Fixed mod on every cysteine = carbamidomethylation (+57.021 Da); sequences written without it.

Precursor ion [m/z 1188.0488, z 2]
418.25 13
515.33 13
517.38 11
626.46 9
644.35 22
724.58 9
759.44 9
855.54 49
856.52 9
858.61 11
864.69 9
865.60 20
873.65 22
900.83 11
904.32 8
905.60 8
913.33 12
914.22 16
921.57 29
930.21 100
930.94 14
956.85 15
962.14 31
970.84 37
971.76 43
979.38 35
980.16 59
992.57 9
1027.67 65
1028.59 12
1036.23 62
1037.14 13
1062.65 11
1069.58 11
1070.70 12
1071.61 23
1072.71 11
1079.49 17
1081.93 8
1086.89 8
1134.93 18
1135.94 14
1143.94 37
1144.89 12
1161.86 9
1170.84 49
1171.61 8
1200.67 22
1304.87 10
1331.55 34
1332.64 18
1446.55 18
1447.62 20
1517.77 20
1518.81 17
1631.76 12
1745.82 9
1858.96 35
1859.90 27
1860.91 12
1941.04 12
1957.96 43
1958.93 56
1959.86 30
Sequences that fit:
1. SAIANAEHNYEMDANNLVISQA - 99%
Precursor mass error: -1.2 ppm; Matched intensity: 40%; Backbone bonds with an ion: 9 of 21; Source protein: Large ribosomal subunit protein uL22 (rplV, P42060); Protein positions: 53-74; Taxon: Bacillus subtilis; Peptide ends: one end was not made by the enzyme
Assigned peaks: 930.21 = b17^2, 1036.23 = b19^2, 1958.93 = b18 13C, 1957.96 = b18, 1858.96 = b17, 1331.55 = b12, 1859.90 = b17 13C, 1071.61 = b10, 873.65 = b16^2, 1200.67 = b11, 1517.77 = b14, 1332.64 = b12 13C, 1518.81 = b14 13C, 418.25 = y4, 1631.76 = b15, 1941.04 = b18-NH3, 1072.71 = b10 13C, 517.38 = y5, 858.61 = y8, 1304.87 = y12, 1745.82 = b16, 759.44 = b14^2

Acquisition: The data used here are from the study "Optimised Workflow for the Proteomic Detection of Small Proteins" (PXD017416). The origin of the sample is Bacillus subtilis subsp. subtilis str. 168. The sample: strain: 168 trp+; material: cells (intracellular proteins); extract: Lys-C digest; method: LTQ Orbitrap Elite, CID. Ion dissociation was performed by CID. MS2 resolution: low (0.5 m/z tolerance).